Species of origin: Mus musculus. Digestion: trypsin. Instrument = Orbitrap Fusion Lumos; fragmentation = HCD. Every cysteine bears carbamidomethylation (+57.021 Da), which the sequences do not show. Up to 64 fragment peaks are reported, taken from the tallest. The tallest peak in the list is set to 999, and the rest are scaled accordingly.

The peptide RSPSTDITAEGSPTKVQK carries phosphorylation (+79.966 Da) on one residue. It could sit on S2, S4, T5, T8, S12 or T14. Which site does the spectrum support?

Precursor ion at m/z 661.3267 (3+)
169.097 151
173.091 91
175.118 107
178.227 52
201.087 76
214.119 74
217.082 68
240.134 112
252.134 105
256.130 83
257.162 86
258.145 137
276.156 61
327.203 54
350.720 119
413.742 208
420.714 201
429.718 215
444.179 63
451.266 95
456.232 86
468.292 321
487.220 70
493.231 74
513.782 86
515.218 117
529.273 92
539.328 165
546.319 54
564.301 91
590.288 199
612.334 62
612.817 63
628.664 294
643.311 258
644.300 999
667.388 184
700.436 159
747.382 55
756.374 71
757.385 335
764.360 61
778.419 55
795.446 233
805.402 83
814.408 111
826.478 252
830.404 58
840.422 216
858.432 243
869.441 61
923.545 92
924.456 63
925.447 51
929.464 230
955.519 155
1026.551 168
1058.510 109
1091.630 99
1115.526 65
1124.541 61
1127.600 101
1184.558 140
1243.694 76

The ion evidence from y6++ at 350.720 and y6 at 700.436 matches a modified S12 and not a modification on T14. Compatible with b8++ at 429.718, b8 at 858.432 and b9 at 929.464: S12. Not compatible: T8. The ions b6 at 644.300, b7 at 757.385 and b8 at 858.432 fit S12 and not T5. The site of modification is S12; the peptide is RSPSTDITAEGS(+79.97)PTKVQK.

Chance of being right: 99%
Labelled peaks: 173.09 internal TA; 201.09 internal AE; 217.08 internal TD; 257.16 y2-H2O; 258.15 y2-NH3; 327.20 internal PTK; 350.72 y6++; 413.74 y8-H3PO4++; 420.71 b8-H2O++; 429.72 b8++; 456.23 b9-H2O++; 513.78 y10-H3PO4++; 529.27 b5; 564.30 y11-H3PO4++; 628.66 precursor-H3PO4+++; 644.30 b6; 700.44 y6; 757.39 b7; 826.48 y8-H3PO4; 840.42 b8-H2O; 858.43 b8; 869.44 b17-H3PO4++; 924.46 y8; 929.46 b9; 955.52 y9-H3PO4; 1026.55 y10-H3PO4; 1058.51 b10; 1115.53 b11; 1124.54 y10; 1127.60 y11-H3PO4; 1184.56 b12-H3PO4